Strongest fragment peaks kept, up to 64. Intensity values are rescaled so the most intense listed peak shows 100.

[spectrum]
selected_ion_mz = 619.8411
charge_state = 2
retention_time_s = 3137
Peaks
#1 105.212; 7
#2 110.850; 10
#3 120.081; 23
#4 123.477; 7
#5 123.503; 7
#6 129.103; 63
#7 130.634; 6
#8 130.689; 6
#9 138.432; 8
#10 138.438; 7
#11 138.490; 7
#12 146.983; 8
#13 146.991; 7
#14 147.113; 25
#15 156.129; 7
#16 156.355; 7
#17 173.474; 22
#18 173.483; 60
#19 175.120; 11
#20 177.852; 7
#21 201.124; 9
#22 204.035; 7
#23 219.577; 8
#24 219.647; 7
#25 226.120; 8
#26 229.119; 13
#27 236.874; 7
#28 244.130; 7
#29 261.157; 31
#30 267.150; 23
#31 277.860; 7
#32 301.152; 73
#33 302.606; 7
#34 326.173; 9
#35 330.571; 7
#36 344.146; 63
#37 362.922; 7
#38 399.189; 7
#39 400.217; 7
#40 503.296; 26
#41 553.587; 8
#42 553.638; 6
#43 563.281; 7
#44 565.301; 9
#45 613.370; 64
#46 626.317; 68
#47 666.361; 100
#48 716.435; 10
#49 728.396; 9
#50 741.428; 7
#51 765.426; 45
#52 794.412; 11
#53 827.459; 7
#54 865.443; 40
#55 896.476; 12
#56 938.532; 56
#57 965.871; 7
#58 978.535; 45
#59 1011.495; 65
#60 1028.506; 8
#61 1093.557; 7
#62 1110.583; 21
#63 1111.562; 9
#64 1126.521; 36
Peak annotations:
129.10	y1-H2O
147.11	y1
244.13	y2-NH3
261.16	y2
301.15	b3
326.17	internal-DPI
565.30	internal-PIDPAA
613.37	y6
626.32	b6
728.40	y7
794.41	b8
865.44	b9
938.53	y9
978.54	b10
1093.56	y11-NH3
1110.58	y11
Rank 1: KGDPIDPAAINK [99%]
Modifications: none | Molecular formula: C54H91N15O18 | Calculated monoisotopic mass: 1237.6667 Da | Intensity explained: 42% | Cleavages seen: 8 of 11 | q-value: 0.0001 | Protein match: Outer membrane protein assembly factor BamA (bamA, Q729H8) | Position in protein: 85-96 | Species: Nitratidesulfovibrio vulgaris | Neutral mass: 1237.668 Da | Order not shown by the fragments: G2-D3, P4-I5, P7-A8
Probably mixed in: LDDMVYSQLR/2 at m/z 620.31, with y1 175.12, b2 229.12, b3 344.15, y4 503.30, y5 666.36, y6 765.43, y8 1011.50, y9 1126.52

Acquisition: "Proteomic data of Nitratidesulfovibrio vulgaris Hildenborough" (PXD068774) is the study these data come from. The sample comes from Nitratidesulfovibrio vulgaris str. Hildenborough. The study examines how the sulfonamide antibiotic sulfamethoxazole (SMX) affects the physiology and proteome of the sulfate-reducing bacterium Nitratidesulfovibrio vulgaris Hildenborough, which transforms SMX anaerobically. Triplicate cultures grown on hydrogen plus acetate with sulfate, with or without 100 µM SMX, and SMX cultures grown with lactate and sulfate were harvested in stationary phase for label-free shotgun proteomics. Cell pellets freeze-thaw lysed, deoxycholate, DTT/IAA, in-solution trypsin digestion, BSA spike, C18 ziptip desalting; nanoLC C18 120-min gradient, Orbitrap Fusion positive mode, CID MS2 in ion trap, label-free. Conditions of this sample: strain: Hildenborough DSM 644; material: whole cell pellet; treatment: no sulfamethoxazole; dose: 0 µM; medium: hydrogen, acetate, sulfate; time: day 31, late stationary phase; extract: tryptic digest of crude extract. Peptides were produced with trypsin as the protease. Tandem mass spectra were obtained on Orbitrap Fusion by means of HCD fragmentation.